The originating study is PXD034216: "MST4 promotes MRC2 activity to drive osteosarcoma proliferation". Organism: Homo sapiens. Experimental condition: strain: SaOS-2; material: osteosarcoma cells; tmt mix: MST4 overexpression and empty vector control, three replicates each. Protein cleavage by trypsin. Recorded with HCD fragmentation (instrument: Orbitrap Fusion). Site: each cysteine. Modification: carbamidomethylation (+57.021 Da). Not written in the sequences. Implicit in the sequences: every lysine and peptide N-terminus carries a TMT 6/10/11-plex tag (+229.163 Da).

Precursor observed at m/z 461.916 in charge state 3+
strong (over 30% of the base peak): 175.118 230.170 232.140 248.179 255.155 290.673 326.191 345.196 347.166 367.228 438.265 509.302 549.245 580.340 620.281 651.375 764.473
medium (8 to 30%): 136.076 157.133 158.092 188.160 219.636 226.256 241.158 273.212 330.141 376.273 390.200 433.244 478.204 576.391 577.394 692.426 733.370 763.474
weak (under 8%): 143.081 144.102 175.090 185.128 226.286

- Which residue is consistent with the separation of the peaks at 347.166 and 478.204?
  Delta = 131.038; match: methionine (M) (residue mass 131.040).

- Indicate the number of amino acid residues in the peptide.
  A total of 12 residues.

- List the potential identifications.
  1. HAAAALAAMN(+0.98)GR: 99%

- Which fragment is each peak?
  - 232.14: y2
- 290.67: b4²⁺
- 580.34: b4
- 651.38: b5
- 255.16: b3²⁺
- 230.17: cleaved tag
- 347.17: y3
- 509.30: b3
- 367.23: b1
- 620.28: y6
- 326.19: b5²⁺
- 549.25: y5
- 175.12: y1
- 438.27: b2
- 219.64: b2²⁺
- 478.20: y4
- 330.14: y3-NH3
- 158.09: y1-NH3
- 157.13: internal AL-CO
- 733.37: y7
- 185.13: internal AL
- 143.08: internal AA

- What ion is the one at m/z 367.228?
  The ion b1 accounts for m/z 367.228: the first residue (H), charge 1+.